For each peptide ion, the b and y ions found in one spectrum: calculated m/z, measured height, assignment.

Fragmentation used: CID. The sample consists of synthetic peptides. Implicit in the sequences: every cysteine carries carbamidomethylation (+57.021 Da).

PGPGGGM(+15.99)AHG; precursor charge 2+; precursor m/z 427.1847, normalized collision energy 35
155.081 60 b2
213.098 20 y2
309.156 30 b4
350.148 999 y8²⁺
366.177 20 b5
378.658 160 y9²⁺
389.669 220 b9²⁺
488.192 30 y5
545.214 60 y6
602.235 90 y7
641.271 30 b8
699.288 190 y8
756.309 130 y9

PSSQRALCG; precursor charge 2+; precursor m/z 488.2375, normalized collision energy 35
185.092 166 b2
236.070 711 y2
272.124 30 b3
288.650 30 y5²⁺
349.154 91 y3
352.679 45 y6²⁺
370.706 182 b7²⁺
396.195 91 y7²⁺
400.183 91 b4
420.191 76 y4
439.711 76 y8²⁺
450.721 954 b8²⁺
556.284 182 b5
576.292 242 y5
627.321 182 b6
704.351 166 y6
740.405 999 b7
791.383 605 y7
878.415 409 y8

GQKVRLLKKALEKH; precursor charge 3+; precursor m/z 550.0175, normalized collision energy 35
156.077 20 y1
363.219 10 y6²⁺
462.311 40 b8²⁺
526.298 70 y4
561.877 10 b10²⁺
597.336 20 y5
618.401 40 y10²⁺
667.935 20 y11²⁺
682.940 220 b12²⁺
725.430 20 y6
731.983 30 y12²⁺
746.988 999 b13²⁺
795.520 20 b7
923.615 30 b8

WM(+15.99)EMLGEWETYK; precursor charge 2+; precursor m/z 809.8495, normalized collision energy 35
310.176 35 y2
334.122 158 b2
411.224 158 y3
463.165 123 b3
513.251 18 y8²⁺
540.266 175 y4
594.205 158 b4
643.292 70 y10²⁺
707.289 333 b5
716.810 105 y11²⁺
726.346 333 y5
764.311 70 b6
855.388 105 y6
893.353 105 b7
912.410 999 y7
1025.494 403 y8
1079.432 70 b8
1156.534 193 y9
1208.475 88 b9
1285.577 596 y10
1309.523 35 b10
1432.612 35 y11
1472.586 35 b11

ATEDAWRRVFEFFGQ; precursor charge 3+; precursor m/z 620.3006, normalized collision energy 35
204.098 40 y2
351.166 30 y3
498.235 20 y4
543.278 20 b9²⁺
681.333 80 b11²⁺
754.868 130 b12²⁺
779.383 20 y12²⁺
828.402 999 b13²⁺
843.905 90 y13²⁺
856.913 879 b14²⁺

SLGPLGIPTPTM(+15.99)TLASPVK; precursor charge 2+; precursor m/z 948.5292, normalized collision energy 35
468.282 10 b5
525.303 20 b6
638.387 180 b7
819.960 40 y16²⁺
836.488 30 b9
848.471 80 y17²⁺
905.013 30 y18²⁺
1060.571 40 y10
1161.618 10 y11
1258.671 999 y12
1371.755 40 y13
1428.777 40 y14
1466.792 10 b15
1553.824 10 b16

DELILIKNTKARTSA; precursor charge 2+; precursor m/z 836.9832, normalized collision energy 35
245.077 90 b2
358.161 420 b3
424.733 20 y8²⁺
434.236 110 y4
470.279 10 b8²⁺
471.245 410 b4
488.780 50 y9²⁺
505.273 240 y5
520.803 20 b9²⁺
545.322 70 y10²⁺
584.329 360 b5
584.850 170 b10²⁺
601.864 340 y11²⁺
620.369 30 b11²⁺
633.368 180 y6
658.406 280 y12²⁺
697.413 150 b6
698.420 410 b12²⁺
714.948 460 y13²⁺
734.416 280 y7
748.943 270 b13²⁺
779.470 280 y14²⁺
792.459 829 b14²⁺
825.508 10 b7
848.458 689 y8
939.551 80 b8
976.553 999 y9
1040.599 60 b9
1089.637 619 y10
1168.694 100 b10
1202.722 549 y11
1239.731 50 b11
1315.806 60 y12

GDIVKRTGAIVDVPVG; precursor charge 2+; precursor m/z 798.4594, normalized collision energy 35
272.160 300 y3
286.140 40 b3
371.229 170 y4
385.208 30 b4
449.759 20 b9²⁺
486.256 20 y5
506.301 30 b10²⁺
513.303 40 b5
542.311 40 y11²⁺
555.835 160 b11²⁺
585.324 50 y6
606.359 70 y12²⁺
613.349 500 b12²⁺
655.893 70 y13²⁺
662.883 789 b13²⁺
669.404 100 b6
698.408 50 y7
711.409 260 b14²⁺
712.435 280 y14²⁺
760.943 480 b15²⁺
769.445 70 y8
770.452 240 b7
826.467 20 y9
827.473 30 b8
898.510 80 b9
927.515 20 y10
1011.595 230 b10
1083.616 70 y11
1110.663 220 b11
1211.711 50 y12
1225.690 460 b12
1324.758 999 b13

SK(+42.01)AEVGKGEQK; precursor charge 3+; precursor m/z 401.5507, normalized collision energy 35
129.576 10 b2²⁺
147.113 20 y1
258.145 210 b2
275.171 60 y2
323.680 20 y6²⁺
329.182 50 b3
371.708 10 b7²⁺
373.214 190 y7²⁺
437.735 40 y8²⁺
458.225 40 b4
461.235 50 y4
464.740 90 b9²⁺
473.254 999 y9²⁺
528.770 20 b10²⁺
557.293 20 b5
558.306 90 y10²⁺
614.314 10 b6
646.352 20 y6
745.420 20 y7
799.431 10 b8

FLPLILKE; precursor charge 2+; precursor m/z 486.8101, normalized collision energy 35
148.060 30 y1
261.160 370 b2
276.155 50 y2
356.734 839 y6²⁺
358.213 130 b3
389.239 50 y3
413.276 110 y7²⁺
471.297 50 b4
502.324 40 y4
584.381 60 b5
615.408 60 y5
697.465 100 b6
712.460 999 y6
825.544 130 y7

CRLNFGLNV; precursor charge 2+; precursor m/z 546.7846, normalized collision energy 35
232.129 190 y2
317.139 40 b2
345.213 30 y3
346.171 20 b5²⁺
374.682 20 b6²⁺
402.235 70 y4
430.223 70 b3
431.224 170 b7²⁺
466.769 20 y8²⁺
488.245 999 b8²⁺
663.346 20 y6
691.334 140 b5
748.356 80 b6
776.430 40 y7
861.440 539 b7
975.483 40 b8